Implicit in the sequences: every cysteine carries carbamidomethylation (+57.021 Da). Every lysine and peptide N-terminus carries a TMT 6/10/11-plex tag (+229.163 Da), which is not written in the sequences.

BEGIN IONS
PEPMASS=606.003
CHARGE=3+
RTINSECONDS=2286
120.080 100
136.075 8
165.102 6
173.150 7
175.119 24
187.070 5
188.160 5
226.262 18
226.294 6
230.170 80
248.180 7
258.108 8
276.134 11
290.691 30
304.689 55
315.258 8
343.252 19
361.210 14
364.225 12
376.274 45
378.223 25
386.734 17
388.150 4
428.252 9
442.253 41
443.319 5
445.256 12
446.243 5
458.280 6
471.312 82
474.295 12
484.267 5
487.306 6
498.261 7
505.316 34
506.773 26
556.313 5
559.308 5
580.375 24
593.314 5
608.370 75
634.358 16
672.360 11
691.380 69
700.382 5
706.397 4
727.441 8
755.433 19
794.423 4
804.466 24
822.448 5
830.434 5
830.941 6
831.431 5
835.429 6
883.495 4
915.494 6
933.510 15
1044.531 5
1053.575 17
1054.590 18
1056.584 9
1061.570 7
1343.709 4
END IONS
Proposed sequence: LQHFQELGEEK (prob. 99%)
Modifications: only the fixed ones
Calculated monoisotopic mass: 1814.9932 Da
Intensity explained: 72%
Cleavages seen: 10 of 10
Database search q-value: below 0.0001
Protein: Golgin subfamily A member 4 (GOLGA4, Q13439)
Protein positions: 1566-1576
Taxon: Homo sapiens
Measured neutral mass: 1814.987 Da
Residues whose order the peaks leave open: none
Peak labels:
immonium F: 120.080
GE internal: 187.070
whole tag: 230.170
QE internal: 258.108
FQ internal: 276.134
b3++: 304.689
a1: 315.258
b1: 343.252
y1: 376.274
b4++: 378.223
b5++: 442.253
a2: 443.319
b2: 471.312
y2-H2O: 487.306
b6-NH3++: 498.261
y2: 505.316
b6++: 506.773
a3: 580.375
b3: 608.370
y3: 634.358
y4: 691.380
a4: 727.441
b4: 755.433
y5: 804.466
b5: 883.495
y6-H2O: 915.494
y6: 933.510
y7-NH3: 1044.531
y7: 1061.570

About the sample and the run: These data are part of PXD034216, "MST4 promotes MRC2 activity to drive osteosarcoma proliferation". Sample species: Homo sapiens. Sample details: strain: SaOS-2; material: osteosarcoma cells; tmt mix: MST4 overexpression and empty vector control, three replicates each. The sample was digested using trypsin. Note that the data were acquired on Orbitrap Fusion with HCD fragmentation.